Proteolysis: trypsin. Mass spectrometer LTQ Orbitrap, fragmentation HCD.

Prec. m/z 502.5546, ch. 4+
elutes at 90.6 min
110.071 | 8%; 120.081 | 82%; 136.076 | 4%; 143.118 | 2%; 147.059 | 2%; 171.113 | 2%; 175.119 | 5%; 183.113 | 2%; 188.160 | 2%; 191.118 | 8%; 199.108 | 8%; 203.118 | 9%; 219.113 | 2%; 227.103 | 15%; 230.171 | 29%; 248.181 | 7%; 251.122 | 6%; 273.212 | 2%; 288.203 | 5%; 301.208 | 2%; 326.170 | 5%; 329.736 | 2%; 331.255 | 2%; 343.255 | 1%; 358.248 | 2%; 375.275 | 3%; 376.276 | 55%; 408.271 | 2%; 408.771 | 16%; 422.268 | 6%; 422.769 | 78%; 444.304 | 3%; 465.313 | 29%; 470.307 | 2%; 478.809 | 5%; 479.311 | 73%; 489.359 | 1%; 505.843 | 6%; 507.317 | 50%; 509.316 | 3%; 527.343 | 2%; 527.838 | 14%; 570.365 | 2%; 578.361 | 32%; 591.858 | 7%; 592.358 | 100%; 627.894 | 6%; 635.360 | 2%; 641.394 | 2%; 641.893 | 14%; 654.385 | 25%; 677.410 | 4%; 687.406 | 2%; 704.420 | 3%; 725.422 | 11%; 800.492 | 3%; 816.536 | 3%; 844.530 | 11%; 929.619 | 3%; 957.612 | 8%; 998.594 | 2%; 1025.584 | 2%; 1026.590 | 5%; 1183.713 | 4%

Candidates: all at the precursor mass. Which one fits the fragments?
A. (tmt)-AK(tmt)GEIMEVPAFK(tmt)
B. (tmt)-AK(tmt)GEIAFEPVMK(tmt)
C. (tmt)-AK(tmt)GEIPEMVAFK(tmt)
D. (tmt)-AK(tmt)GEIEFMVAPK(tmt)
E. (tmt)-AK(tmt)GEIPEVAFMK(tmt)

Option: E; peptide: (tmt)-AK(tmt)GEIPEVAFMK(tmt). Matched b and y ions: 8 for A, 9 for B, 11 for C, 8 for D and 16 for E.

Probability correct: 0.99
Peak labels:
ion	m/z
b7^2	592.358
immonium F	120.081
b4^2	422.769
b5^2	479.311
y1	376.276
y2	507.317
tag ion	230.171
y3	654.385
int PE	227.103
b8^2	641.893
b6^2	527.838
b4	844.530
y4	725.422
b5	957.612
int AF-28	191.118
int PE-28	199.108
int PEV	326.170
b9^2	677.410
b7	1183.713
a5	929.619
a4	816.536
b3^2	358.248
b2^2	329.736
b5-18^2	470.307
int VA-28	143.118
b1	301.208
int AF	219.113
int VA	171.113
a1	273.212